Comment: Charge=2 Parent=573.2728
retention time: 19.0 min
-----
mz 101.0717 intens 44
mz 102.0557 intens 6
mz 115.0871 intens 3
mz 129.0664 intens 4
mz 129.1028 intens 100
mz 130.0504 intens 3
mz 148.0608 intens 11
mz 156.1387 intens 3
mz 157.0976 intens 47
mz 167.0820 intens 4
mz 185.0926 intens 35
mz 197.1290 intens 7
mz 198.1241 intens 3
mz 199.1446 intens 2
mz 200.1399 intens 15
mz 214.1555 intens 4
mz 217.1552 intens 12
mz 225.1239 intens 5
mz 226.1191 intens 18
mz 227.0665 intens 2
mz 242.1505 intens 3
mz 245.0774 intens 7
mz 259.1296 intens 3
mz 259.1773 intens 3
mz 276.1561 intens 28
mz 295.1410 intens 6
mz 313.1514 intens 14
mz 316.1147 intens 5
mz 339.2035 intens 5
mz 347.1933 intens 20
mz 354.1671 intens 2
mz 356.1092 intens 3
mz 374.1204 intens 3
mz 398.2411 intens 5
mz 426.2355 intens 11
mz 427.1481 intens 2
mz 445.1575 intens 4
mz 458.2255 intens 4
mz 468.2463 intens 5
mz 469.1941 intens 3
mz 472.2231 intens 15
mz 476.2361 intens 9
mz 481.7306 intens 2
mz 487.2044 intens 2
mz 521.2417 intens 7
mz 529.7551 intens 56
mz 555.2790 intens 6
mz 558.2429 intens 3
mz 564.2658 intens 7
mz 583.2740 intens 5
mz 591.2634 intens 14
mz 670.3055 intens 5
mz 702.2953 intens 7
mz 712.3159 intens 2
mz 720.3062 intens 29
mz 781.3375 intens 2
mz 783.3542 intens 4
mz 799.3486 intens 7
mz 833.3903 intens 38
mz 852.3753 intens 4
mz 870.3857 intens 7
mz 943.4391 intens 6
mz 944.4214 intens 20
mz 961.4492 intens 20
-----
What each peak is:
* 148.0608 = y1
* 276.1561 = y2
* 347.1933 = y3
* 476.2361 = y4
* 591.2634 = y5
* 720.3062 = y6
* 833.3903 = y7
* 961.4492 = y8
* 529.7551 = y9(2+)
* 185.0926 = b2
* 313.1514 = b3
* 426.2355 = b4
* 555.2790 = b5
* 670.3055 = b6
* 799.3486 = b7
* 870.3857 = b8
* 130.0504 = y1-H2O
* 259.1296 = y2-NH3
* 458.2255 = y4-H2O
* 702.2953 = y6-H2O
* 943.4391 = y8-H2O
* 944.4214 = y8-NH3
* 472.2231 = y8-H2O(2+)
* 521.2417 = y9-NH3(2+)
* 167.0820 = b2-H2O
* 295.1410 = b3-H2O
* 781.3375 = b7-H2O
* 852.3753 = b8-H2O
* 157.0976 = a2
* 398.2411 = a4
* 564.2658 = precursor-H2O(2+)
* 198.1241 = int PQ-CO
* 200.1399 = int AK
* 214.1555 = int QL-CO
* 226.1191 = int PQ
* 227.0665 = int ED-H2O
* 242.1505 = int QL
* 245.0774 = int ED
* 316.1147 = int DEA
* 339.2035 = int PQL
* 356.1092 = int EDE-H2O
* 374.1204 = int EDE
* 445.1575 = int EDEA
* 468.2463 = int PQLE
* 487.2044 = int LEDE
* 583.2740 = int PQLED
* 712.3159 = int PQLEDE
* 101.0717 = immonium Q
* 102.0557 = immonium E
First choice: SPQLEDEAKE
Est. probability: 0.99
Modified residues: none
Formula: C47H76N12O21
Backbone bonds with an ion: 9 of 9
Taxon: Mus musculus
Stretches of unproven order: none

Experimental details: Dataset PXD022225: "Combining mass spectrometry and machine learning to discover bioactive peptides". The sample was obtained from Mus musculus. Conditions of this sample: material: brain; strain: C57BL/KS; genotype: Lepr db/+; health: lean control; time: age 15 weeks. Protease treatment was omitted before the peptides were measured. For these spectra the fragmentation method was HCD.